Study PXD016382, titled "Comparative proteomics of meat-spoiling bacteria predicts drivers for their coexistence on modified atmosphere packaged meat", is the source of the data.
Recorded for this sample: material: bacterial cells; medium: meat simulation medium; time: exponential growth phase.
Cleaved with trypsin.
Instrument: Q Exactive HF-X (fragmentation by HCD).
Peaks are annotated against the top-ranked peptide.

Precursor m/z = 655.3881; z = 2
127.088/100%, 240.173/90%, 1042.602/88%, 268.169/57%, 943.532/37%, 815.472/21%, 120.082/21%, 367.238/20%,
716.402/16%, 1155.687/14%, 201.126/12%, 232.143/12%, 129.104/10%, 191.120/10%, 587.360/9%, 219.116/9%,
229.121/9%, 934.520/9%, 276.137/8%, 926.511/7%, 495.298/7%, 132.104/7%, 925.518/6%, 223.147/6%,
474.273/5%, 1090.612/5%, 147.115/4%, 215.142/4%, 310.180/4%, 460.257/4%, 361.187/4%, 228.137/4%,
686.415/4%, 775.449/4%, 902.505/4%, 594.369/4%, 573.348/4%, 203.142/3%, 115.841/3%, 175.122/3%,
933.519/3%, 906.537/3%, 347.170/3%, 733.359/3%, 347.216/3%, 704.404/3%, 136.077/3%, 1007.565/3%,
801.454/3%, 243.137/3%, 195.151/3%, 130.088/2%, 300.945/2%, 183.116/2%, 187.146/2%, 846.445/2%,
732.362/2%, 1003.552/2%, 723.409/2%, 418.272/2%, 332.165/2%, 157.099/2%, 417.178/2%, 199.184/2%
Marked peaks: y1 +R at 175.122 | y2 +G at 232.143 | y3 +E at 361.187 | y4 +L at 474.273 | y5 +L at 587.360 | y6 +E at 716.402 | y7 +V at 815.472 | y8 +Q at 943.532 | y9 +V at 1042.602 | y10 +I at 1155.687 | b2 +(+57.02)-PI at 268.169 | b3 +V at 367.238 | b4 +Q at 495.298 | b5 +V at 594.369 | b6 +E at 723.409 | y8-H2O at 925.518 | y8-NH3 at 926.511 | a1 at 127.088 | a2 at 240.173 | internal-VE-CO at 201.126 | internal-EL-CO at 215.142 | internal-VQ at 228.137 | internal-VE at 229.121 | internal-EL at 243.137
Proposed peptides:
- (+57.02)-PIVQVELLEGR [85%]
- other [15%]
PTMs: carbamidomethylation on the N-terminus
Cleavages seen: 10 of 10
Measured neutral mass: 1308.762 Da
Order taken from the database: none